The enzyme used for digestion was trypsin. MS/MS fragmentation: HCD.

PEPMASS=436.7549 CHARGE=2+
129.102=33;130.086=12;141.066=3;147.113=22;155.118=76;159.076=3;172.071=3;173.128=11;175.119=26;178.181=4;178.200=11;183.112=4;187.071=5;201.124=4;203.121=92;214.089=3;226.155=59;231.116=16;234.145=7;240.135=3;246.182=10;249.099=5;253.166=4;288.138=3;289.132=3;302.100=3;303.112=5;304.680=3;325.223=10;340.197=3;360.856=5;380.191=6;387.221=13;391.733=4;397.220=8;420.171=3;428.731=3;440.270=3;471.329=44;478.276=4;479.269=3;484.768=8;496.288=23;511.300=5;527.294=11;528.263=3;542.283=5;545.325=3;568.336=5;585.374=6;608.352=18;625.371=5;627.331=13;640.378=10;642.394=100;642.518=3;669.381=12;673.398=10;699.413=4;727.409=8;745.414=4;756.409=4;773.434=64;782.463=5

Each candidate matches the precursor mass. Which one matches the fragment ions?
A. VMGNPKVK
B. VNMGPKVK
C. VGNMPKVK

Answer: A
The b and y ion matches total 10 for A, 6 for B and 6 for C.

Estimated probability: 99%
Peak annotations: y1-H2O 129.102, y1-NH3 130.086, y1 147.113, int. GN 172.071, a2 203.121, int. PK 226.155, b2 231.116, y2 246.182, b3 288.138, int. MGN 303.112, int. PKV 325.223, int. NPK 340.197, y7^2+ 387.221, int. GNPK 397.220, y4 471.329, y5 585.374, y6-NH3 625.371, b6 627.331, y6 642.394, y7-NH3 756.409, y7 773.434